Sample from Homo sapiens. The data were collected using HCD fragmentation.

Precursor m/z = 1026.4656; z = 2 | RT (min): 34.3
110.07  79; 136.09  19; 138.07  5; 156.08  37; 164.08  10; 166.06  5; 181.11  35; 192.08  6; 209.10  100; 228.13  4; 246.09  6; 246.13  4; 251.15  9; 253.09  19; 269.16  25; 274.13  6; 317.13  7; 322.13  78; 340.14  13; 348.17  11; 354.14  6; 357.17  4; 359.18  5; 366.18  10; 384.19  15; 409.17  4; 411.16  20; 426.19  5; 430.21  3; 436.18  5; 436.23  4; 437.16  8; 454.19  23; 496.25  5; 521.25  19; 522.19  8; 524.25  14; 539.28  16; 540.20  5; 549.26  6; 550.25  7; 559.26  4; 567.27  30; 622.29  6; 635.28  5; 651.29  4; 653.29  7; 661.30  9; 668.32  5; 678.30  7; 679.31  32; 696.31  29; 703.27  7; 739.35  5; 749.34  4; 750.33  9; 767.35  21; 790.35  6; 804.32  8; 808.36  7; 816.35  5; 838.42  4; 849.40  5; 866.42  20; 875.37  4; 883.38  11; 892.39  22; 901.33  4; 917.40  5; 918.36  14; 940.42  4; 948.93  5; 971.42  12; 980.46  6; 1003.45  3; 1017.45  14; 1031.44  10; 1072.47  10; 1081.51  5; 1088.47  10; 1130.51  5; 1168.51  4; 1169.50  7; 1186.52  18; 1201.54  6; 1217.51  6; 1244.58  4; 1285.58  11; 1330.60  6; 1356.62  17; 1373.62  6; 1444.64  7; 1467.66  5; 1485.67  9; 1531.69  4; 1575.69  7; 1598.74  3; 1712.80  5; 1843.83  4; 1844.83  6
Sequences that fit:
1. HAMNLEAVNTYEGTHDIH	firm
PTMs: none
Elemental formula: C87H130N26O30S
Theoretical neutral mass: 2050.9167 Da
Matched intensity: 79%
Organism: Homo sapiens
Precursor neutral mass: 2050.917 Da
Residues the ladder does not order: H1-A2
Matched peaks: 110.07 is H immonium, 138.07 is y1-H2O+, 156.08 is y1+, 181.11 is a2+, 209.10 is b2+, 228.13 is internal NL, 246.09 is internal MN, 251.15 is y2-H2O+, 253.09 is internal HD, 269.16 is y2+, 317.13 is internal AMN, 322.13 is b3-H2O+, 340.14 is b3+, 354.14 is internal THD, 357.17 is internal NLE, 359.18 is internal MNL, 366.18 is y3-H2O+, 384.19 is y3+, 411.16 is internal GTHD, 426.19 is a4+, 430.21 is internal AMNL, 436.18 is b4-H2O+, 437.16 is b4-NH3+, 454.19 is b4+, 521.25 is y4+, 539.28 is a5+, 549.26 is b5-H2O+, 550.25 is b5-NH3+, 567.27 is b5+, 622.29 is y5+, 661.30 is y6-H2O+, 668.32 is a6+, 678.30 is b6-H2O+, 679.31 is y6+, 696.31 is b6+, 739.35 is a7+, 749.34 is b7-H2O+, 750.33 is b7-NH3+, 767.35 is b7+, 790.35 is y7-H2O+, 808.36 is y7+, 849.40 is b8-NH3+, 866.42 is b8+, 883.38 is b16-H2O++, 892.39 is b16++, 940.42 is b17-NH3++, 948.93 is b17++, 971.42 is y8+, 980.46 is b9+, 1072.47 is y9+, 1081.51 is b10+, 1168.51 is y10-H2O+, 1186.52 is y10+, 1244.58 is b11+, 1285.58 is y11+, 1356.62 is y12+, 1373.62 is b12+, 1467.66 is y13-H2O+, 1485.67 is y13+, 1531.69 is b14+, 1598.74 is y14+, 1712.80 is y15+, 1843.83 is y16+, 1844.83 is y16+ isotope